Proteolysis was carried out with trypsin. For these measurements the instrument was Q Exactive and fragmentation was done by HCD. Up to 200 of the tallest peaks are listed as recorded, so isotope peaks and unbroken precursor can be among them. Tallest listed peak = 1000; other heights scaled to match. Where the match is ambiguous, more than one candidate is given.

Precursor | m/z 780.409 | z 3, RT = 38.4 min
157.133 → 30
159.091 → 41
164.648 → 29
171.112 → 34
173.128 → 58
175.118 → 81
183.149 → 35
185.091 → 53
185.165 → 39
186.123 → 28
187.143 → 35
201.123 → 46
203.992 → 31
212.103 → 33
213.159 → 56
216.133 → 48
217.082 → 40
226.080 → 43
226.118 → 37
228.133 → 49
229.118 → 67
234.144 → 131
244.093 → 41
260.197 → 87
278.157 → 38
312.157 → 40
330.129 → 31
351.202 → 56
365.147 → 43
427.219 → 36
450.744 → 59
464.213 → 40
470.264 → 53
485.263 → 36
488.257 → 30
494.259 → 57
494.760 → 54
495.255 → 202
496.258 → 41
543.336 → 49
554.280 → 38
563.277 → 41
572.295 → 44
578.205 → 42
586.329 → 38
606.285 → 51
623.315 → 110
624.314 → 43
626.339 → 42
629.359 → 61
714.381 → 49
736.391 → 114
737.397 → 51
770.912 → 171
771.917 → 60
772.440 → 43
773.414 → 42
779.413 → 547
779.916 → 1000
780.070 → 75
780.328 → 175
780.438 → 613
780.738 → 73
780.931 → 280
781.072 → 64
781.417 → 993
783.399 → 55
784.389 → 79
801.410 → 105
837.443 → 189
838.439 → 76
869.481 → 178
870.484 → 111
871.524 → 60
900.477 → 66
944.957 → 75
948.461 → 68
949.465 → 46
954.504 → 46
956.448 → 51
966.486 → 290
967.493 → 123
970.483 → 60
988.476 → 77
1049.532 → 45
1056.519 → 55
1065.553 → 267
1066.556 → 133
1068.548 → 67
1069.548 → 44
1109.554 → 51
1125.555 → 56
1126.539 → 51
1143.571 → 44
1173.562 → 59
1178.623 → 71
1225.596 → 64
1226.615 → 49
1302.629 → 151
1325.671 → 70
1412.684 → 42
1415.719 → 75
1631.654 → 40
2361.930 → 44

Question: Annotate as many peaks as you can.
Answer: {"212.103": "b2-H2O", "312.157": "y6++", "351.202": "y3", "427.219": "b4-NH3", "495.255": "y5", "496.258": "y5 M+1", "554.280": "b5-H2O", "572.295": "b5", "606.285": "y6-NH3", "623.315": "y6", "624.314": "y6 M+1", "736.391": "y7", "737.397": "y7 M+1", "773.414": "a8", "783.399": "b8-H2O", "784.389": "b8-NH3", "801.410": "b8", "837.443": "y8", "838.439": "y8 M+1", "900.477": "b9", "948.461": "y9-H2O", "949.465": "y9-H2O M+1", "966.486": "y9", "967.493": "y9 M+1", "970.483": "b10-NH3", "1056.519": "b11-H2O", "1065.553": "y10", "1066.556": "y10 M+1", "1143.571": "b12-H2O", "1178.623": "y11"}

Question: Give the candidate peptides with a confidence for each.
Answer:
  QTTIQATGVSSSLVETIQGSGFK, probability 0.99

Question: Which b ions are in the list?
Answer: b5, b8 and b9.

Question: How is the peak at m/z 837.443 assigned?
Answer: The ion at m/z 837.443 is y8, corresponding to the last 8 residues (TIQGSGFK), charge 1+.

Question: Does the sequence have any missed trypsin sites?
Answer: Missed sites: 0.